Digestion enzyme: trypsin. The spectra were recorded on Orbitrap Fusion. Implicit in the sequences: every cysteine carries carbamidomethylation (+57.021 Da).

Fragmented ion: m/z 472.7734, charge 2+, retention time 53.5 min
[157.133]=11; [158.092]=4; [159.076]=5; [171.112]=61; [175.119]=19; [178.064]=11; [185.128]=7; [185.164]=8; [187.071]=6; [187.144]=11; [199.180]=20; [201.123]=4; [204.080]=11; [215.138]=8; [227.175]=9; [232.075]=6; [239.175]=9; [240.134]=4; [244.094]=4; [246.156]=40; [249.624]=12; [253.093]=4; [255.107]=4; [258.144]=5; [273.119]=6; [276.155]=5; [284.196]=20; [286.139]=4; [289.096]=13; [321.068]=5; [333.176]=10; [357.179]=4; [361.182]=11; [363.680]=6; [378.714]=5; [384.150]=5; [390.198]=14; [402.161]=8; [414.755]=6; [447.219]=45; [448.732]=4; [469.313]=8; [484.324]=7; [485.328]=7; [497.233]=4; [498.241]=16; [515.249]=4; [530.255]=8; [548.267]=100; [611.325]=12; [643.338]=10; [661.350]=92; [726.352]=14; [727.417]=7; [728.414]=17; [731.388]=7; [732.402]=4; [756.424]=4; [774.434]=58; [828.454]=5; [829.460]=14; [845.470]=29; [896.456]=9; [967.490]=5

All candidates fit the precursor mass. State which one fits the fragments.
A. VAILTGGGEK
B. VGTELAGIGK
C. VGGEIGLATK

Answer A: VAILTGGGEK. Count the b and y ions that match: 10 for A, 2 for B and 1 for C.

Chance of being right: 99%
What each peak is:
157.13 → internal-AI-CO
159.08 → internal-TG
171.11 → b2
185.13 → internal-AI
187.07 → internal-GE
187.14 → internal-LT-CO
199.18 → internal-IL-CO
215.14 → internal-LT
227.18 → internal-IL
244.09 → internal-GGE
258.14 → y2-H2O
273.12 → internal-TGGG
276.16 → y2
284.20 → b3
333.18 → y3
378.71 → y8-H2O++
390.20 → y4
447.22 → y5
530.26 → y6-H2O
548.27 → y6
643.34 → y7-H2O
661.35 → y7
756.42 → y8-H2O
774.43 → y8
845.47 → y9